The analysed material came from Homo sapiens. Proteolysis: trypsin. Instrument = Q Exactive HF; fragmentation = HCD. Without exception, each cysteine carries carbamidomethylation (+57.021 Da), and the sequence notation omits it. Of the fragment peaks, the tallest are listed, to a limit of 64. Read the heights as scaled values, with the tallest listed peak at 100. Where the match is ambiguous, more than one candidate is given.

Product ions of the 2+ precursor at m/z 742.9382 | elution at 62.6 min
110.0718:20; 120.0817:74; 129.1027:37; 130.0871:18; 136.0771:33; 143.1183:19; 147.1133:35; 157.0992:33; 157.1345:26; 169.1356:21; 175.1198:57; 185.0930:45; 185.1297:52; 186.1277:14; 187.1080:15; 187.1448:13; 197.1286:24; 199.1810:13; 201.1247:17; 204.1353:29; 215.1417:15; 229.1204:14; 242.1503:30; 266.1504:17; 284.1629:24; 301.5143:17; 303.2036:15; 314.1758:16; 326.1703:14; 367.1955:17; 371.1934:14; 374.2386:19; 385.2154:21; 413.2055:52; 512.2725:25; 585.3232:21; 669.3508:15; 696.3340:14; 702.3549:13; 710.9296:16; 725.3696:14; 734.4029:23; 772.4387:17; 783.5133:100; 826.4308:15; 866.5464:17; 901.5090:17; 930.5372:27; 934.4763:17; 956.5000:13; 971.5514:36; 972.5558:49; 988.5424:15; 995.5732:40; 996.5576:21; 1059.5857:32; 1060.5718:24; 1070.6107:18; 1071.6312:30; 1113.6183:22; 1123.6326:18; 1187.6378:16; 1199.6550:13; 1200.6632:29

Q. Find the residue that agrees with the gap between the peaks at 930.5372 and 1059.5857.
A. The two peaks differ by 129.0485; this matches glutamate (E), residue mass 129.0426.

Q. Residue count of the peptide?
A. The peptide is 13 residues long.

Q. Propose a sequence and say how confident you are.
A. ALLQEM(+15.99)PLTALLR 99%

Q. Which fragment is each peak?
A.
mz,ion
157.1345,a2
175.1198,y1
185.1297,b2
371.1934,LQE internal
585.3232,y10-H2O^2
702.3549,b6
710.9296,parent-CH4SO^2
734.4029,parent-NH3^2
783.5133,y7
866.5464,y8-CH4SO
930.5372,y8
1059.5857,y9
1187.6378,y10
Probable second peptide in the scan: SPVEVAQDVLAAVGK, charge 2, m/z 741.92; its peaks: y1 147.1133, b2 185.0930, y2 204.1353, b3 284.1629, y3 303.2036, y4 374.2386, b4 413.2055, b5 512.2725, y10 971.5514